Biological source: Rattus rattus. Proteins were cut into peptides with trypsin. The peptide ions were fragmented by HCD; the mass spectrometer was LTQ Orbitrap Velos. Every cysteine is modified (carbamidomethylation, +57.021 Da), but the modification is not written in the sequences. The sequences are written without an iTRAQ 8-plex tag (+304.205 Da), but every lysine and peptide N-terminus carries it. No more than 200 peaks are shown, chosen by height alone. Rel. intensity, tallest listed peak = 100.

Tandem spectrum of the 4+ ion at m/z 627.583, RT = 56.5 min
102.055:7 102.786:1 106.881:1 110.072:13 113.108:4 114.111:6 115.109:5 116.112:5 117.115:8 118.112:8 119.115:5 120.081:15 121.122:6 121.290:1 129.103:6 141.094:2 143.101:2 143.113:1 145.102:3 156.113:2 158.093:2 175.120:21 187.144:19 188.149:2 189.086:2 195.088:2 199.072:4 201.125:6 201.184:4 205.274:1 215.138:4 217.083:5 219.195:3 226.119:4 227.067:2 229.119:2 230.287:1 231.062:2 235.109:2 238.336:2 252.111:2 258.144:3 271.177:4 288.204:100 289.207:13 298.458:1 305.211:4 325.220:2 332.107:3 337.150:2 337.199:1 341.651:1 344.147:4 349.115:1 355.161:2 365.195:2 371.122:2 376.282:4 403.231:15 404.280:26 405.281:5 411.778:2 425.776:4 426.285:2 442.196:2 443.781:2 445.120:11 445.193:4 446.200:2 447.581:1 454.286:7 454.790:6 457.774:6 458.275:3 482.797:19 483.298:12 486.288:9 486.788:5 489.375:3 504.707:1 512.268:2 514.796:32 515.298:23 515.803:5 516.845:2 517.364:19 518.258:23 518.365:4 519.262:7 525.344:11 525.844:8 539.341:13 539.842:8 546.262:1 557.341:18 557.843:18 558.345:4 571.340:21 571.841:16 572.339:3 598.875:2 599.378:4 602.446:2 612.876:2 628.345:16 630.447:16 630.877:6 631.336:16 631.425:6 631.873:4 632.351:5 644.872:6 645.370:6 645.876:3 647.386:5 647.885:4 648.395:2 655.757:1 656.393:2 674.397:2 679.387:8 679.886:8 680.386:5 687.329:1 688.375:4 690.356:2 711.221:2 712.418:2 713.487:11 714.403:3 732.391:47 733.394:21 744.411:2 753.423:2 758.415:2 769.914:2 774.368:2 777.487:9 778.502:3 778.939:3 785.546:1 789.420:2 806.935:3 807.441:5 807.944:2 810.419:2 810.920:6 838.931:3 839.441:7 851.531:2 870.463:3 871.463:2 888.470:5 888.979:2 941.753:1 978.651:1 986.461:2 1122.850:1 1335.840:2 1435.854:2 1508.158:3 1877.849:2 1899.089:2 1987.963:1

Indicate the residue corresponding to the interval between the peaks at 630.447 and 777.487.
Observed 147.040, residue mass 147.035, matched to methionine (M) with oxidation.

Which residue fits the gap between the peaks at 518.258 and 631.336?
The observed gap, 113.078, agrees with the residue mass of leucine or isoleucine (L/I), 113.084.

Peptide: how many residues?
The peptide is 20 residues long.

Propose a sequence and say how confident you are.
VLIM(+15.99)HGGLFSEDGVTLDDIR (high, 99%)

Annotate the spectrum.
102.055 imm. E | 110.072 imm. H | 113.108 reporter | 114.111 reporter | 115.109 reporter | 116.112 reporter | 117.115 reporter | 118.112 reporter | 119.115 reporter | 121.122 reporter | 158.093 y1-NH3 | 175.120 y1 | 187.144 int(TL-CO) | 188.149 int(TL-CO) M+1 | 189.086 int(SE-CO) | 195.088 int(HG) | 199.072 int(SE-H2O) | 201.125 int(VT) | 215.138 int(TL) | 217.083 int(SE) | 229.119 int(LD) | 231.062 int(DD) | 235.109 int(FS) | 252.111 int(HGG) | 258.144 int(GVT) | 271.177 y2-NH3 | 288.204 y2 | 289.207 y2 M+1 | 305.211 whole tag | 332.107 int(SED) | 344.147 int(LDD) | 365.195 int(HGGL) | 376.282 a1 | 403.231 y3 | 404.280 b1 | 405.281 b1 M+1 | 445.193 int(TLDD) | 446.200 int(TLDD) M+1 | 457.774 b5^2 | 458.275 b5^2 M+1 | 486.288 b6^2 | 486.788 b6^2 M+1 | 489.375 a2 | 514.796 b7^2 | 515.298 b7^2 M+1 | 515.803 b7^2 M+2 | 517.364 b2 | 518.258 y4 | 518.365 b2 M+1 | 519.262 y4 M+1 | 571.340 b8^2 | 571.841 b8^2 M+1 | 572.339 b8^2 M+2 | 602.446 a3 | 630.447 b3 | 631.336 y5 | 632.351 y5 M+1 | 644.872 b9^2 | 645.370 b9^2 M+1 | 645.876 b9^2 M+2 | 679.387 b10-H2O^2 | 679.886 b10-H2O^2 M+1 | 680.386 b10-H2O^2 M+2 | 688.375 b10^2 | 713.487 b4-CH4SO | 732.391 y6 | 733.394 y6 M+1 | 777.487 b4 | 778.502 b4 M+1 | 810.419 b12^2 | 838.931 b13^2 | 870.463 y8-H2O | 871.463 y8-H2O M+1 | 888.470 y8 | 986.461 y9-NH3 | 1877.849 y17

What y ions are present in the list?
y1, y2, y3, y4, y5, y6, y8 and y17.

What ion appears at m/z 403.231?
It is y3 at m/z 403.231: the last 3 residues (DIR), charge 1+.